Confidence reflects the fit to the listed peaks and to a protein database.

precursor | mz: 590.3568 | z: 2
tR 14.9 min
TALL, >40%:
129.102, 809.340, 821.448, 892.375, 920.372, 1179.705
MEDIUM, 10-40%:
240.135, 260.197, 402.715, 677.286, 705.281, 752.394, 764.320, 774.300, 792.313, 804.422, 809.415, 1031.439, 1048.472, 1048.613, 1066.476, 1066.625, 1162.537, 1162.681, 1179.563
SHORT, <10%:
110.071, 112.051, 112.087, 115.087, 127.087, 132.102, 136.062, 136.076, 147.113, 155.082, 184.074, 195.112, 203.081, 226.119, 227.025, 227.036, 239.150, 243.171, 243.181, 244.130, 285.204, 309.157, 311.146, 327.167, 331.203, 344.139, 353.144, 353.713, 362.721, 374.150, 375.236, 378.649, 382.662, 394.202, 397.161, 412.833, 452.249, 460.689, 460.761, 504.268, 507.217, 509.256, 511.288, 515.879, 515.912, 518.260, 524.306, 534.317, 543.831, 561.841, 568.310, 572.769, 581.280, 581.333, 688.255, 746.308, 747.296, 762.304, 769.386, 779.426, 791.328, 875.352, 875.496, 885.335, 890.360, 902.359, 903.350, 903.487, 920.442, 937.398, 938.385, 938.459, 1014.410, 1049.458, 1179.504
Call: KRRQHDVKL (strong)
Matched intensity: 22%
Backbone bonds with an ion: 5 of 8
Protein match: Centrosome-associated protein 350 (CEP350, Q5VT06)
Protein positions: 274-282
Stretches of unproven order: K1-R2, R3-H5
Ions assigned: y1 (132.102); y2 (260.197); b2 (285.204); b5++ (353.713); b6 (821.448); b7++ (460.761); b8 (1048.613); y2-NH3 (243.171); b6-NH3 (804.422); b6-NH3++ (402.715); b7-NH3 (903.487); b7-NH3++ (452.249); precursor (1179.705); immonium H (110.071); immonium R-NH3 (112.087)

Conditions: Material from Homo sapiens was analysed. Recorded for this sample: material: lung tumor tissue; clinical group: non-small cell lung carcinoma; extract: MHC class I immunoprecipitation (W6/32), eluted peptides. Note that the peptides were measured with no protease digestion. MS used: orbitrap.